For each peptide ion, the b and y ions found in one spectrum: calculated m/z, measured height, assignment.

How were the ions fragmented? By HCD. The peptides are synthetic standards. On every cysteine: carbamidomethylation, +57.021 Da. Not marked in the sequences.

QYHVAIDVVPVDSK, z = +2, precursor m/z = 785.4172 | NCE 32
147.1128 / 90 y1
234.1448 / 320 y2
292.1292 / 10 b2
349.1718 / 220 y3
429.1881 / 350 b3
448.2402 / 30 y4
528.2565 / 90 b4
545.2930 / 1000 y5
599.2936 / 100 b5
639.8563 / 110 y12++
644.3614 / 100 y6
712.3777 / 70 b6
721.3879 / 40 y13++
827.4046 / 70 b7
926.4730 / 110 b8
1025.5415 / 90 b9
1042.5779 / 220 y10
1141.6464 / 100 y11
1278.7052 / 40 y12

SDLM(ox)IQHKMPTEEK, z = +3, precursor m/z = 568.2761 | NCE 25
147.1128 / 105 y1
203.0663 / 368 b2
276.1554 / 263 y2
316.1503 / 158 b3
463.1857 / 158 b4
485.2448 / 53 b8++
500.2500 / 211 y8++
550.7650 / 211 b9++
564.2793 / 158 y9++
603.2985 / 474 y5
620.8214 / 421 y10++
694.3391 / 684 y11++
714.3365 / 211 b12++
734.3389 / 105 y6
750.8811 / 1000 y12++
778.8578 / 105 b13++
808.3945 / 158 y13++

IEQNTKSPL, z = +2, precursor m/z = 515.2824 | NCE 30
132.1019 / 20 y1
229.1547 / 1000 y2
243.1339 / 690 b2
316.1867 / 250 y3
371.1925 / 120 b3
394.2191 / 180 y7++
401.2087 / 20 b7++
444.2816 / 170 y4
449.7351 / 70 b8++
458.7404 / 60 y8++
485.2354 / 40 b4
545.3293 / 150 y5
586.2831 / 60 b5
659.3723 / 240 y6
714.3781 / 40 b6
787.4308 / 300 y7
801.4101 / 250 b7
898.4629 / 50 b8
916.4734 / 170 y8

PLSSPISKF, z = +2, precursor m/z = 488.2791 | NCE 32
166.0863 / 690 y1
211.1441 / 640 b2
294.1812 / 610 y2
298.1761 / 380 b3
381.2133 / 440 y3
385.2082 / 380 b4
482.2609 / 160 b5
591.3501 / 550 y5
595.3450 / 140 b6
678.3821 / 200 y6
682.3770 / 230 b7
765.4141 / 1000 y7
810.4720 / 150 b8
878.4982 / 430 y8

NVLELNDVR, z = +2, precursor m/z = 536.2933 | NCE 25
175.1190 / 30 y1
214.1186 / 700 b2
274.1874 / 170 y2
327.2027 / 190 b3
389.2143 / 20 y3
429.7376 / 100 y7++
456.2453 / 80 b4
479.2718 / 20 y8++
503.2572 / 120 y4
569.3293 / 10 b5
616.3413 / 250 y5
745.3839 / 410 y6
858.4680 / 1000 y7

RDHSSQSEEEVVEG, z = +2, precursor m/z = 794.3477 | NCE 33
205.0819 / 40 y2
272.1353 / 40 b2
304.1503 / 40 y3
399.6781 / 40 b7++
409.1942 / 40 b3
464.1994 / 120 b8++
496.2263 / 30 b4
528.7207 / 360 b9++
583.2583 / 30 b5
593.2420 / 1000 b10++
642.7762 / 220 b11++
692.3104 / 30 b12++
711.3169 / 90 b6
798.3489 / 30 b7
927.3915 / 70 b8
1056.4341 / 50 b9
1185.4767 / 190 b10
1284.5450 / 80 b11
1383.6135 / 20 b12

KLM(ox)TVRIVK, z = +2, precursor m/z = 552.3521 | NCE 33
147.1128 / 676 y1
242.1863 / 235 b2
246.1812 / 147 y2
373.2231 / 323 b6++
389.2217 / 59 b3
429.7651 / 176 b7++
431.7626 / 235 y7++
479.2993 / 382 b8++
488.3046 / 794 y8++
515.3664 / 147 y4
614.4348 / 176 y5
715.4825 / 765 y6
858.5229 / 118 b7
862.5179 / 1000 y7
957.5914 / 265 b8
975.6019 / 794 y8

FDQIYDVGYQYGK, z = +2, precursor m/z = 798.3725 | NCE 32
147.1128 / 140 y1
204.1343 / 260 y2
263.1026 / 370 b2
358.1741 / 60 y6++
367.1976 / 540 y3
391.1612 / 960 b3
495.2562 / 260 y4
504.2453 / 150 b4
658.3195 / 230 y5
715.3409 / 620 y6
814.4094 / 480 y7
929.4363 / 380 y8
1092.4996 / 1000 y9
1205.5837 / 240 y10

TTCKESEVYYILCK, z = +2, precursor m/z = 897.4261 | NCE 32
147.1128 / 160 y1
203.1026 / 70 b2
307.1435 / 1000 y2
363.1333 / 70 b3
420.2275 / 640 y3
491.2282 / 90 b4
533.3116 / 300 y4
549.7422 / 100 b9++
620.2708 / 220 b5
631.2739 / 60 b10++
696.3749 / 260 y5
707.3029 / 70 b6
716.3630 / 80 y11++
796.3784 / 240 y12++
836.3455 / 100 b7
846.9022 / 80 y13++
859.4382 / 280 y6
935.4139 / 200 b8
958.5067 / 130 y7
1087.5492 / 80 y8
1098.4772 / 180 b9
1174.5813 / 410 y9
1261.5405 / 180 b10
1303.6239 / 370 y10
1374.6246 / 120 b11
1431.7189 / 160 y11
1487.7086 / 40 b12
1591.7495 / 80 y12

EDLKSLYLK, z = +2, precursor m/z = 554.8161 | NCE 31
147.1128 / 770 y1
245.0768 / 380 b2
260.1969 / 430 y2
358.1609 / 60 b3
376.2393 / 140 y6++
423.2602 / 210 y3
432.7813 / 700 y7++
486.2558 / 30 b4
490.2948 / 270 y8++
536.3442 / 130 y4
573.2878 / 40 b5
623.3763 / 1000 y5
686.3719 / 80 b6
751.4713 / 500 y6
849.4352 / 180 b7
864.5553 / 230 y7
962.5193 / 80 b8
979.5823 / 50 y8

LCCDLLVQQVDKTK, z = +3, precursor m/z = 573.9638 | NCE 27
147.1128 / 30 y1
248.1605 / 40 y2
274.1220 / 210 b2
359.7083 / 10 y6++
376.2554 / 70 y3
423.7376 / 50 y7++
434.1526 / 20 b3
473.2718 / 80 y8++
491.2824 / 70 y4
529.8138 / 30 y9++
549.1796 / 80 b4
586.3559 / 70 y10++
590.3508 / 100 y5
643.8694 / 110 y11++
662.2637 / 160 b5
718.4094 / 130 y6
723.8847 / 1000 y12++
775.3477 / 150 b6
803.9000 / 700 y13++
846.4680 / 160 y7
874.4161 / 40 b7
945.5364 / 100 y8
1058.6205 / 40 y9
1171.7045 / 10 y10

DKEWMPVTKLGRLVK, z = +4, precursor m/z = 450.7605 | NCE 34
147.1128 / 240 y1
187.0895 / 20 b3++
244.1292 / 140 b2
246.1812 / 40 y2
280.1292 / 20 b4++
305.5430 / 30 y8+++
343.2396 / 90 y6++
345.6494 / 20 b5++
359.2653 / 10 y3
370.9168 / 460 y10+++
373.1718 / 200 b3
394.1758 / 30 b6++
407.2871 / 140 y7++
457.8109 / 590 y8++
507.3451 / 270 y9++
555.8715 / 1000 y10++
559.2511 / 220 b4
572.3879 / 230 y5
621.3917 / 70 y11++
685.4719 / 320 y6
690.2916 / 150 b5
813.5669 / 90 y7
914.6146 / 200 y8
1013.6830 / 30 y9

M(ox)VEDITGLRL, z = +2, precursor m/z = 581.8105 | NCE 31
132.1019 / 40 y1
247.1111 / 260 b2
288.2030 / 30 y2
376.1537 / 140 b3
458.3085 / 170 y4
491.1806 / 110 b4
559.3562 / 440 y5
672.4403 / 270 y6
787.4672 / 420 y7
916.5098 / 1000 y8
1015.5782 / 130 y9